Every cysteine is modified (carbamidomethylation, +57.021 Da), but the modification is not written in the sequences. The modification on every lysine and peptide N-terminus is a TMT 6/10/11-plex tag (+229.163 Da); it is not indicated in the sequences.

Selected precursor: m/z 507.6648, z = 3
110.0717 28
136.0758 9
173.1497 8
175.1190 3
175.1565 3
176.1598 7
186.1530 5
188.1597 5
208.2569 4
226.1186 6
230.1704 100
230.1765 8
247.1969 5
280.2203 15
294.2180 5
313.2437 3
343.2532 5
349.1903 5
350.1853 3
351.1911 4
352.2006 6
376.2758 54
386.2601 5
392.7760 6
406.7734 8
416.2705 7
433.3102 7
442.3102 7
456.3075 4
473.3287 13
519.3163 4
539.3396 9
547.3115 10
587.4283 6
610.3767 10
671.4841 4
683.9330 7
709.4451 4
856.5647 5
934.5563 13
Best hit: KPQVAYK - confident
Mods: only the fixed ones | Formula: C63[13C]12H124N13[15N]3O16 | Precursor mass error: +2.0 ppm | Backbone bonds with an ion: 5 of 6 | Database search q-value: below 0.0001 | From protein: Pleckstrin homology domain-containing family A member 2 (PLEKHA2, Q9HB19) | Protein positions: 141-147 | Measured neutral mass: 1519.973 Da
What each peak is:
110.0717 28 n/a
136.0758 9 immonium Y
173.1497 8 n/a
175.1190 3 n/a
175.1565 3 n/a
176.1598 7 n/a
186.1530 5 n/a
188.1597 5 n/a
208.2569 4 n/a
226.1186 6 n/a
230.1704 100 tag ion
230.1765 8 n/a
247.1969 5 n/a
280.2203 15 n/a
294.2180 5 b1²⁺
313.2437 3 n/a
343.2532 5 n/a
349.1903 5 n/a
350.1853 3 n/a
351.1911 4 n/a
352.2006 6 n/a
376.2758 54 y1
386.2601 5 n/a
392.7760 6 n/a
406.7734 8 b3²⁺
416.2705 7 n/a
433.3102 7 n/a
442.3102 7 n/a
456.3075 4 b4²⁺
473.3287 13 n/a
519.3163 4 n/a
539.3396 9 y2
547.3115 10 n/a
587.4283 6 b1
610.3767 10 y3
671.4841 4 n/a
683.9330 7 n/a
709.4451 4 y4
856.5647 5 n/a
934.5563 13 y6

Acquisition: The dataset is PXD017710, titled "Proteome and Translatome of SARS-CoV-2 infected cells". The sample is from Homo sapiens. Conditions of this sample: run type: fraction series; material: cells; fraction: 7. Digest: trypsin. Mass spectrometer: Q Exactive HF. Fragmentation method: HCD.